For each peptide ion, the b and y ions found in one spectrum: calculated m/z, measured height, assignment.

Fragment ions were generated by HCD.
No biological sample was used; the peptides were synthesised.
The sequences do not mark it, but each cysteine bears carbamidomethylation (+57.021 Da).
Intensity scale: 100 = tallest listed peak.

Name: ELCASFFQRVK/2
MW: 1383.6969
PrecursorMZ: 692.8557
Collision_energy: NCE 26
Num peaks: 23
147.11 13 y1
243.13 14 b2
246.18 7 y2
402.28 15 y3
403.16 24 b3
456.26 3 y7^2
474.20 7 b4
491.78 5 y8^2
530.34 16 y4
561.23 7 b5
570.27 7 b9^2
571.79 100 y9^2
619.80 3 b10^2
628.33 27 y10^2
677.41 35 y5
708.30 2 b6
824.48 35 y6
855.37 2 b7
911.51 58 y7
982.55 47 y8
1139.53 5 b9
1142.58 33 y9
1238.60 8 b10

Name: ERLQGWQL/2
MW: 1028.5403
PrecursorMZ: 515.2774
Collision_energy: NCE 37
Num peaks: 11
132.10 35 y1
260.16 6 y2
286.15 20 b2
292.66 1 b5^2
385.70 5 b6^2
399.24 12 b3
449.73 2 b7^2
527.29 49 b4
584.32 100 b5
770.39 60 b6
898.45 22 b7

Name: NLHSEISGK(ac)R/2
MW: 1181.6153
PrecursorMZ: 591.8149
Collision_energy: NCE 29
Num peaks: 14
175.12 5 y1
228.13 5 b2
365.19 23 b3
402.25 2 y3
452.23 5 b4
478.25 100 y8^2
489.28 11 y4
534.79 6 y9^2
581.27 5 b5
602.36 10 y5
694.35 1 b6
731.40 15 y6
818.44 58 y7
955.50 20 y8

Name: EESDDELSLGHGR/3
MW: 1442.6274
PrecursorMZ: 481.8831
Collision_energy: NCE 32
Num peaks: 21
175.12 7 y1
185.10 5 y3^2
213.61 7 y4^2
232.14 18 y2
259.09 7 b2
270.16 10 y5^2
313.67 24 y6^2
369.20 19 y3
370.21 23 y7^2
426.22 94 y4
434.74 10 y8^2
492.25 24 y9^2
539.30 41 y5
549.76 19 y10^2
576.18 1 b5
593.28 20 y11^2
626.34 100 y6
705.22 2 b6
739.42 29 y7
868.46 6 y8
983.49 5 y9

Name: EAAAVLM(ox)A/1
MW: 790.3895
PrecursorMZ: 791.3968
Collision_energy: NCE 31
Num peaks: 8
201.09 10 b2
237.09 78 y2
272.12 42 b3
343.16 93 b4
350.17 100 y3
442.23 58 b5
449.24 9 y4
555.31 17 b6

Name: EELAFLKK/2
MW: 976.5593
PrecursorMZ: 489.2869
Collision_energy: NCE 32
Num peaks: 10
147.11 70 y1
259.09 58 b2
275.21 48 y2
303.70 6 y5^2
360.24 10 y6^2
372.18 8 b3
388.29 33 y3
535.36 52 y4
606.40 100 y5
719.48 41 y6

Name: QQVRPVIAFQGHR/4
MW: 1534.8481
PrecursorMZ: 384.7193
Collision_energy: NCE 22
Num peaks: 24
175.12 14 y1
185.10 11 y3^2
249.13 7 y4^2
257.12 4 b2
312.18 14 y2
322.67 25 y5^2
342.19 14 y9^3
358.19 39 y6^2
369.20 100 y3
394.23 93 y10^3
411.25 4 b7^2
414.73 36 y7^2
427.25 46 y11^3
446.77 14 b8^2
464.26 14 y8^2
469.94 7 y12^3
497.26 54 y4
512.29 7 b4
512.79 29 y9^2
520.31 14 b9^2
644.33 29 y5
715.36 29 y6
828.45 11 y7
892.54 7 b8

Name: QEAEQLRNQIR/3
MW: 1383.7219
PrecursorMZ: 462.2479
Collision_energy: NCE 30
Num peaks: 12
175.12 17 y1
258.11 4 b2
288.20 3 y2
329.15 1 b3
343.71 10 y5^2
400.25 20 y6^2
464.28 49 y7^2
528.80 45 y8^2
530.30 8 y4
564.32 100 y9^2
605.81 1 b10^2
628.84 17 y10^2

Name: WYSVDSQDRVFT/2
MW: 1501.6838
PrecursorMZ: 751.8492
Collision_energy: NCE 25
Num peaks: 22
120.07 5 y1
267.13 29 y2
350.15 59 b2
437.18 25 b3
522.30 8 y4
536.25 2 b4
569.25 5 b9^2
577.28 2 y10^2
618.79 16 b10^2
637.33 10 y5
651.28 6 b5
658.81 3 y11^2
692.32 15 b11^2
765.39 8 y6
852.42 24 y7
967.45 39 y8
1066.52 19 y9
1137.50 4 b9
1153.55 100 y10
1236.56 11 b10
1316.61 13 y11
1383.63 1 b11